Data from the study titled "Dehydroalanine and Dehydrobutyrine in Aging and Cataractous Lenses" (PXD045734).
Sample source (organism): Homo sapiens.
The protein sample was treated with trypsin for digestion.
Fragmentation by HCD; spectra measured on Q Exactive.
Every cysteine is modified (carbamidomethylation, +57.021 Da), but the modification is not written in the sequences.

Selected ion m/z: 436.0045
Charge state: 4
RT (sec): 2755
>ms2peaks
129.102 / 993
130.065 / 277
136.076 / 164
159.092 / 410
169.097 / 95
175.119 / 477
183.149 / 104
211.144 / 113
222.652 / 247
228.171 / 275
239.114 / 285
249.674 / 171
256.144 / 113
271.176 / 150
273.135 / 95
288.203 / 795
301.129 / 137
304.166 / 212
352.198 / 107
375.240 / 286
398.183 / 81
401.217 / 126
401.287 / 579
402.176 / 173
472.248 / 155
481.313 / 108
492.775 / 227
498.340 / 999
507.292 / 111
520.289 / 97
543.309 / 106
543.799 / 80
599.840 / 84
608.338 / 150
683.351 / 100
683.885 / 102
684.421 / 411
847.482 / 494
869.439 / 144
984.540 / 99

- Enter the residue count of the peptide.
  The peptide is 14 residues long.

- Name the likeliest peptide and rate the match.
  VKFPALTHYWPLIR
Certainty: very strong
Other candidates: none found

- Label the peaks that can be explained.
  136.076 (Imm-Y), 159.092 (Imm-W), 169.097 (internal PA), 175.119 (y(1)), 211.144 (b(2)-NH3), 228.171 (b(2)), 239.114 (internal TH), 249.674 (y(4)(2+)), 271.176 (y(2)-NH3), 273.135 (internal HY-CO), 288.203 (y(2)), 301.129 (internal HY), 352.198 (internal LTH), 375.240 (b(3)), 401.287 (y(3)), 402.176 (internal THY), 481.313 (y(4)-NH3), 492.775 (y(7)(2+)), 498.340 (y(4)), 520.289 (b(9)-H2O(2+)), 599.840 (y(9)(2+)), 683.351 (internal PALTHY), 683.885 (y(11)(2+)), 684.421 (y(5)), 847.482 (y(6)), 984.540 (y(7))

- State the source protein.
  Mineralization regulator ANKH (ANKH, Q9HCJ1), residues 2 to 15.

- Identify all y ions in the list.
  y1, y2, y3, y4, y5, y6, y7, y9 and y11.